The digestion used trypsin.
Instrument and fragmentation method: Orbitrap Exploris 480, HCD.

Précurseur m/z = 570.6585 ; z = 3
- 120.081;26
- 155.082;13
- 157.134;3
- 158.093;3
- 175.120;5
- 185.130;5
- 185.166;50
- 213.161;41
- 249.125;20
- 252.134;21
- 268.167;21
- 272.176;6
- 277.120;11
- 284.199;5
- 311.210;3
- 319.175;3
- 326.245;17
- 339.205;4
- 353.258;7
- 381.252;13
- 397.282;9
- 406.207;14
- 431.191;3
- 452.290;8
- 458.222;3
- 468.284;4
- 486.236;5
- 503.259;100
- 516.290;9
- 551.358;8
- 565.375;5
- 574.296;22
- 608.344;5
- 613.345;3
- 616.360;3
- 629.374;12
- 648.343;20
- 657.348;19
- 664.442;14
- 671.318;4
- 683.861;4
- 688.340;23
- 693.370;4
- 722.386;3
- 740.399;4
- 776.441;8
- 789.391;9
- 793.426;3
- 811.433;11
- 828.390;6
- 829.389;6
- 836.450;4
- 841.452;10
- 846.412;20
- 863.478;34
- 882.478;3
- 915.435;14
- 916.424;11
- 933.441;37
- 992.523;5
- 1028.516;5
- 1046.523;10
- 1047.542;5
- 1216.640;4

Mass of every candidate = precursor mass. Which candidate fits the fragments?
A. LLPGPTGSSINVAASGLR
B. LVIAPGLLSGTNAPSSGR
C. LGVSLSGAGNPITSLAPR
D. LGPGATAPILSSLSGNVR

The peptide is LVIAPGLLSGTNAPSSGR (B). Matching b and y ions: 2 for A, 18 for B, 2 for C and 2 for D.

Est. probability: 99%
Ion assignments: 175.120 -> y1, 319.175 -> y3, 406.207 -> y4, 503.259 -> y5, 252.134 -> y5++, 574.296 -> y6, 688.340 -> y7, 789.391 -> y8, 846.412 -> y9, 933.441 -> y10, 1046.523 -> y11, 1216.640 -> y13, 657.348 -> y14++, 213.161 -> b2, 326.245 -> b3, 397.282 -> b4, 551.358 -> b6, 664.442 -> b7, 158.093 -> y1-NH3, 486.236 -> y5-NH3, 671.318 -> y7-NH3, 828.390 -> y9-H2O, 829.389 -> y9-NH3, 915.435 -> y10-H2O, 916.424 -> y10-NH3, 458.222 -> y10-H2O++, 1028.516 -> y11-H2O, 648.343 -> y14-H2O++, 683.861 -> y15-H2O++, 740.399 -> y16-H2O++, 185.166 -> a2, 155.082 -> int(PG), 157.134 -> int(IA-CO), 185.130 -> int(IA), 268.167 -> int(PGL), 284.199 -> int(VIA), 339.205 -> int(IAPG), 381.252 -> int(VIAP), 468.284 -> int(PGLLS)